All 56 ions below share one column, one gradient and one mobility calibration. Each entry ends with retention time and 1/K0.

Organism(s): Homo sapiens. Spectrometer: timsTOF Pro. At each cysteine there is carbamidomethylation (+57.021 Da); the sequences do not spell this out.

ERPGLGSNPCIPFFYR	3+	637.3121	68.9	0.849
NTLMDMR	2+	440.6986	36.2	0.791
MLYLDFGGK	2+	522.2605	66.1	0.885
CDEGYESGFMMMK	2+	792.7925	60.0	1.023
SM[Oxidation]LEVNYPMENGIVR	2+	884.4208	62.8	1.114
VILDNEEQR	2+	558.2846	28.0	0.881
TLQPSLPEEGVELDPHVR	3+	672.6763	61.5	0.960
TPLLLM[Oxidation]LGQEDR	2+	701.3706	66.6	1.015
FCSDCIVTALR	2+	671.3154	58.6	0.958
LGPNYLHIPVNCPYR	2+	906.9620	60.6	1.129
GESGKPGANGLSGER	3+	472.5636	15.5	0.785
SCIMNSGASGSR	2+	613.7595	20.0	0.890
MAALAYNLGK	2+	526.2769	47.9	0.856
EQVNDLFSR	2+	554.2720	45.7	0.878
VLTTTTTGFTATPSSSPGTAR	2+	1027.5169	47.3	1.154
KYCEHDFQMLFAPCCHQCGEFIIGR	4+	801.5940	69.5	0.902
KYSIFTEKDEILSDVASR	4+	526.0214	62.0	0.835
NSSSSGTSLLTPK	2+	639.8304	32.7	0.935
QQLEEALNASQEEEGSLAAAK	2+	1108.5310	57.0	1.207
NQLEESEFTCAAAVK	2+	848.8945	49.4	1.118
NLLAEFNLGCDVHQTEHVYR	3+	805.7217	66.2	1.001
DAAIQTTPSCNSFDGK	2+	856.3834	40.9	1.052
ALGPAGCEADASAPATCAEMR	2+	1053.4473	45.1	1.209
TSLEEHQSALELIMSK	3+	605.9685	62.4	0.822
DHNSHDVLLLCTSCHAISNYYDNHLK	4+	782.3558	57.9	0.989
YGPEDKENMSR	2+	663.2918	20.1	0.929
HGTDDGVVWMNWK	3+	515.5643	59.6	0.840
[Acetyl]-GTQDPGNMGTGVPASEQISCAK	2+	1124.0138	52.9	1.207
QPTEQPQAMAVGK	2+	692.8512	30.3	0.965
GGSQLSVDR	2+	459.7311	19.9	0.800
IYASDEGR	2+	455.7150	15.5	0.808
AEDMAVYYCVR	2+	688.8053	40.9	0.969
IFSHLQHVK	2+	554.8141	20.7	0.917
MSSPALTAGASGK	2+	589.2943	30.8	0.896
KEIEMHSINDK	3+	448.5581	19.6	0.778
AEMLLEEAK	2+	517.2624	41.6	0.872
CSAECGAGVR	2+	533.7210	12.7	0.827
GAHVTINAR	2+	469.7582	14.0	0.849
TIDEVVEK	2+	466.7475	28.9	0.800
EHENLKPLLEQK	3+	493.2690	29.6	0.822
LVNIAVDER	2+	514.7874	41.8	0.855
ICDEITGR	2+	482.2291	27.5	0.810
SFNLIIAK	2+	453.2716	57.3	0.816
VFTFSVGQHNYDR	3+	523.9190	46.8	0.850
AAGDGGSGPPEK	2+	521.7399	3.3	0.814
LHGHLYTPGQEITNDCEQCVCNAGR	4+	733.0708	42.1	0.908
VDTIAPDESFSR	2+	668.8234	44.7	0.954
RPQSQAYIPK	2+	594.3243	20.3	0.934
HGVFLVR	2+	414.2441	31.5	0.794
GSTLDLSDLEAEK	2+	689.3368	58.2	0.975
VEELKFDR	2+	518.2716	31.6	0.862
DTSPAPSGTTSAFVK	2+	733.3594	41.1	0.994
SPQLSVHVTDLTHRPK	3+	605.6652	38.5	0.884
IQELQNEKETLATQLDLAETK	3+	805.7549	61.2	1.059
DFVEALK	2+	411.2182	47.9	0.760
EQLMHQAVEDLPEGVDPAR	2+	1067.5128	58.3	1.199